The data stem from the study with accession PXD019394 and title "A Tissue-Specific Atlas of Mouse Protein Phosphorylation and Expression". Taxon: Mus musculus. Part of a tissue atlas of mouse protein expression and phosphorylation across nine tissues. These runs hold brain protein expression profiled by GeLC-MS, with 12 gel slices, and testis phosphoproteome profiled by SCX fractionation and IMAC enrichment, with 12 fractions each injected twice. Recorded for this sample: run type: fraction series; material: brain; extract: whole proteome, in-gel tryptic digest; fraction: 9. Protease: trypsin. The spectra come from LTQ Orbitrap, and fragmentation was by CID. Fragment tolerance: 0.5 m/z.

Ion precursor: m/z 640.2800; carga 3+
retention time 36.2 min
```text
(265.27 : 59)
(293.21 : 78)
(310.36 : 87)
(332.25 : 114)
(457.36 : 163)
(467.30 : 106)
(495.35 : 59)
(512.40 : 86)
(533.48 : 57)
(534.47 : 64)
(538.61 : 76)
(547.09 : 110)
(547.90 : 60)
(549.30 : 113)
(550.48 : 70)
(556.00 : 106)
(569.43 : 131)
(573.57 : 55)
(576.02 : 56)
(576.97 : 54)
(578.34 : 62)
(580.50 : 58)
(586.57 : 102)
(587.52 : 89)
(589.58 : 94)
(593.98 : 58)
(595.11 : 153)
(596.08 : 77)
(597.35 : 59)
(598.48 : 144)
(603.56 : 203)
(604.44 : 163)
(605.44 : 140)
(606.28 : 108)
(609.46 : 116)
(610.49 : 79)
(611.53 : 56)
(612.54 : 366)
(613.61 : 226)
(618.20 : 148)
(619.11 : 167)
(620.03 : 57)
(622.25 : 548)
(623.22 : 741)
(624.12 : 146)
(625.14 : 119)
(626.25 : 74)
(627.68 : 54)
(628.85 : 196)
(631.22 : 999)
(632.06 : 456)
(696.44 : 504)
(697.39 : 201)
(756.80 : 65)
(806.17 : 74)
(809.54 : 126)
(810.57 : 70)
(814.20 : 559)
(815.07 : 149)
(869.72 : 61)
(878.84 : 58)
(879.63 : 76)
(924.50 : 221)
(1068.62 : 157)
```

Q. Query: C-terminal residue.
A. Lysine, i.e. K.

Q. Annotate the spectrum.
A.
- 293.21: b2
- 512.40: b9++
- 549.30: y5
- 556.00: b10++
- 612.54: b11++
- 622.25: a5
- 696.44: y6
- 697.39: y6 13C
- 809.54: y7
- 810.57: y7 13C
- 814.20: y15++

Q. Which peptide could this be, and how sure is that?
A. YEDNKGSNDSIFDSEAK
Match probability: 99%

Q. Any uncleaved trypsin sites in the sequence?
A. Missed sites: 1, after K5.

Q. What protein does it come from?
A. Cytoplasmic phosphatidylinositol transfer protein 1 (Pitpnc1, Q8K4R4), residues 113 to 129.

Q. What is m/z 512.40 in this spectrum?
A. m/z 512.40 is assigned as b9++, that is, the first 9 residues (YEDNKGSND), charge 2+.

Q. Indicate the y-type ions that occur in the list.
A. y5, y6, y7 and y15.